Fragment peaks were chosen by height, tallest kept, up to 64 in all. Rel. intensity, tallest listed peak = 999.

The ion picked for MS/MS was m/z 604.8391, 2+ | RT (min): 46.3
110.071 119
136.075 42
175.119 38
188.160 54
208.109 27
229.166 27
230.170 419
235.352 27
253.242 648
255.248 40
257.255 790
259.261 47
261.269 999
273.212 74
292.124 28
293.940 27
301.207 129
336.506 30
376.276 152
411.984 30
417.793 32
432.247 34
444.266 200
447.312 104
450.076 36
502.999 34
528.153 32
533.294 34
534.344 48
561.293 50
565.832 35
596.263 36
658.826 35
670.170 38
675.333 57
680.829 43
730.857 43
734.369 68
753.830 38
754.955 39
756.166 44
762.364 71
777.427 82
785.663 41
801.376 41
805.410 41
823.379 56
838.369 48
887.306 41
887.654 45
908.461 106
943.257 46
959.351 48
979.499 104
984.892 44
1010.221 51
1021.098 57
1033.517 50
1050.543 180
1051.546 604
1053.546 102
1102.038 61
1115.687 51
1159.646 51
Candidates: {"(tmt)-AMENSAK(tmt)": "90%"}
Monoisotopic mass: 1207.6637 Da
Precursor error: -0.0 ppm
Intensity explained: 21%
Bond coverage: 6 of 6
Source protein: TRIM56 (MGAL_10B060186, A0A8B6C408)
Species: Mytilus galloprovincialis
Stretches of unproven order: none
Fragment annotation: 230.170 [tag ion]; 273.212 [a1]; 301.207 [b1]; 376.276 [y1]; 432.247 [b2]; 447.312 [y2]; 533.294 [a3]; 534.344 [y3]; 561.293 [b3]; 675.333 [b4]; 734.369 [a5]; 762.364 [b5]; 777.427 [y5]; 908.461 [y6]

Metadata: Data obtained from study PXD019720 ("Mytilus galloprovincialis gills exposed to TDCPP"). organism=Mytilus galloprovincialis. Experimental condition: run type: fraction series; material: gills; mixed conditions: control, solvent control (acetone) and TDCPP 10 µg/L at 7 and 28 days; extract: high pH reversed-phase peptide fraction; fraction: fraction 4. Digestion of the proteins employed trypsin. The measurements were made on LTQ Orbitrap Elite.